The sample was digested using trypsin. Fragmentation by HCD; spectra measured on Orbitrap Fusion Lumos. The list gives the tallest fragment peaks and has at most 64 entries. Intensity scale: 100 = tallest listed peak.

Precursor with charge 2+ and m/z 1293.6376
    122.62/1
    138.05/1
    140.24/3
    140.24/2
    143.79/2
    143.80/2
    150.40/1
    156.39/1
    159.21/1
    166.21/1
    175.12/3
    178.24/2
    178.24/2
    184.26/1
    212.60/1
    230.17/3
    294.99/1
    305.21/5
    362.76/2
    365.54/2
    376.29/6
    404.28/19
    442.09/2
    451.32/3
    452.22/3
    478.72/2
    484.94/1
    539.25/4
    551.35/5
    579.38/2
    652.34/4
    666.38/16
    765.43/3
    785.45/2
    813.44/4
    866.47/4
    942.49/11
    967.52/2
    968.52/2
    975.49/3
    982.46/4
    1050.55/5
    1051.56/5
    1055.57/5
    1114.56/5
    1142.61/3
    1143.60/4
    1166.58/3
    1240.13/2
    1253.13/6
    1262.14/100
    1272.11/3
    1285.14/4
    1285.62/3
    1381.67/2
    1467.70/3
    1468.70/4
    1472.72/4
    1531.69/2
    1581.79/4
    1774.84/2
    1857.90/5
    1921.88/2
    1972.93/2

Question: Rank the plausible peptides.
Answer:
* (+304.21)-VFDFELSSQDM(+15.99)TTLLSYNR (confidence 99%)

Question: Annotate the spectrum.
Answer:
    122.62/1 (none)
    138.05/1 (none)
    140.24/3 (none)
    140.24/2 (none)
    143.79/2 (none)
    143.80/2 (none)
    150.40/1 (none)
    156.39/1 (none)
    159.21/1 (none)
    166.21/1 (none)
    175.12/3 (y1)
    178.24/2 (none)
    178.24/2 (none)
    184.26/1 (none)
    212.60/1 (none)
    230.17/3 (none)
    294.99/1 (none)
    305.21/5 (tag ion)
    362.76/2 (none)
    365.54/2 (none)
    376.29/6 (a1)
    404.28/19 (b1)
    442.09/2 (none)
    451.32/3 (none)
    452.22/3 (y3)
    478.72/2 (none)
    484.94/1 (none)
    539.25/4 (y4)
    551.35/5 (b2)
    579.38/2 (none)
    652.34/4 (y5)
    666.38/16 (b3)
    765.43/3 (y6)
    785.45/2 (a4)
    813.44/4 (b4)
    866.47/4 (y7)
    942.49/11 (b5)
    967.52/2 (y8)
    968.52/2 (y8 M+1)
    975.49/3 (none)
    982.46/4 (none)
    1050.55/5 (y9-CH4SO)
    1051.56/5 (y9-CH4SO M+1)
    1055.57/5 (b6)
    1114.56/5 (y9)
    1142.61/3 (b7)
    1143.60/4 (none)
    1166.58/3 (none)
    1240.13/2 (none)
    1253.13/6 (none)
    1262.14/100 (none)
    1272.11/3 (none)
    1285.14/4 (none)
    1285.62/3 (none)
    1381.67/2 (none)
    1467.70/3 (y13-CH4SO)
    1468.70/4 (y13-CH4SO M+1)
    1472.72/4 (b10)
    1531.69/2 (y13)
    1581.79/4 (none)
    1774.84/2 (none)
    1857.90/5 (none)
    1921.88/2 (none)
    1972.93/2 (none)